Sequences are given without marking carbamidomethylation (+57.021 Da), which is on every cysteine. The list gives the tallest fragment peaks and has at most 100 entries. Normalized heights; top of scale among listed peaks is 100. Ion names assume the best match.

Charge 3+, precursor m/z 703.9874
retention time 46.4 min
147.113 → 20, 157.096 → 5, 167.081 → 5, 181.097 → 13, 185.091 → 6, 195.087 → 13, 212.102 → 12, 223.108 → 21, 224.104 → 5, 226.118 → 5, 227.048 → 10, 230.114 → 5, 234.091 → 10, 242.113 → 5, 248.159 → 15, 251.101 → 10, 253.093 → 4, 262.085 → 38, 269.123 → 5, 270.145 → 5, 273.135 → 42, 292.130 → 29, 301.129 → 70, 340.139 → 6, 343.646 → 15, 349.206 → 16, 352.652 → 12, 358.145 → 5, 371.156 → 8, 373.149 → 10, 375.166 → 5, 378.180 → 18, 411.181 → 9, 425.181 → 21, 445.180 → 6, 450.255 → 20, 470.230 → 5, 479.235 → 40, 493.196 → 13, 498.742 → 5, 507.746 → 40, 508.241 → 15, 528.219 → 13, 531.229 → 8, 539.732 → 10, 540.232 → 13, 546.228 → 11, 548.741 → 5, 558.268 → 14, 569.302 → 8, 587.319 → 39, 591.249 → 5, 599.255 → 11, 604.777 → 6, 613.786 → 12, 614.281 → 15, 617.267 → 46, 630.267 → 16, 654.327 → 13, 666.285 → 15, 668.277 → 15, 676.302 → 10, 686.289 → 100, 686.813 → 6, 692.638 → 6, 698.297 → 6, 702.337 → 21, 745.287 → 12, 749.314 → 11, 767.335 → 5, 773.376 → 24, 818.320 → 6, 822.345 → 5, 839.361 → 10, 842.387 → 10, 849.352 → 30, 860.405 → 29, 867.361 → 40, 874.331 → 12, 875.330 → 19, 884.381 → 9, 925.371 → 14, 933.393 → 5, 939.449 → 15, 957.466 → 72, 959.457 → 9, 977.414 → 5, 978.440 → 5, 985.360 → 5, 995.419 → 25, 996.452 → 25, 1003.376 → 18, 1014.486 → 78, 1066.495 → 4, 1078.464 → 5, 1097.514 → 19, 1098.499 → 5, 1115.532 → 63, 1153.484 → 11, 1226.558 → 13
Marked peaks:
147.113 → y1
157.096 → internal PS-CO
167.081 → internal PS-H2O
185.091 → internal PS
212.102 → internal QT-H2O
223.108 → internal SY-CO
224.104 → internal GPS-H2O
230.114 → internal QT
242.113 → internal GPS
248.159 → y2
251.101 → internal SY
253.093 → internal DH
273.135 → a2
292.130 → internal YQ
301.129 → b2
340.139 → b3-H2O
343.646 → b7-H2O^2
349.206 → y3
352.652 → b7^2
358.145 → b3
371.156 → internal PSAD
378.180 → y7-H2O^2
425.181 → b8-H2O^2
445.180 → b4
450.255 → y4
470.230 → y9-H2O^2
479.235 → y9^2
498.742 → y10-H2O^2
507.746 → y10^2
528.219 → b5-H2O
539.732 → b10-H2O^2
540.232 → b10-NH3^2
546.228 → b5
548.741 → b10^2
558.268 → y11^2
569.302 → y5-H2O
587.319 → y5
599.255 → b6-H2O
613.786 → y12-NH3^2
617.267 → b6
686.289 → b7-H2O
702.337 → y6
773.376 → y7
822.345 → b16-NH3^2
839.361 → a8
842.387 → y8-H2O
849.352 → b8-H2O
860.405 → y8
867.361 → b8
939.449 → y9-H2O
957.466 → y9
977.414 → b9-H2O
978.440 → y19-NH3^2
995.419 → b9
1014.486 → y10
1078.464 → b10-H2O
1097.514 → y11-H2O
1098.499 → y11-NH3
1115.532 → y11
1153.484 → b11
1226.558 → y12-NH3
Suggested sequence: HYGSTASYQTGPSADHTTTK [0.99]
Mods: none
Calculated monoisotopic mass: 2108.9399 Da
Precursor mass error: +0.2 ppm
Explained intensity: 74%
Bond coverage: 18 of 19
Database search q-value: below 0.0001
Measured neutral mass: 2108.940 Da
Order taken from the database: H1-Y2

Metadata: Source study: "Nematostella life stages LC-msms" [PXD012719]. The sample analysed here came from Nematostella vectensis. The protease used was trypsin. Tandem mass spectra were obtained on Q Exactive by means of HCD fragmentation.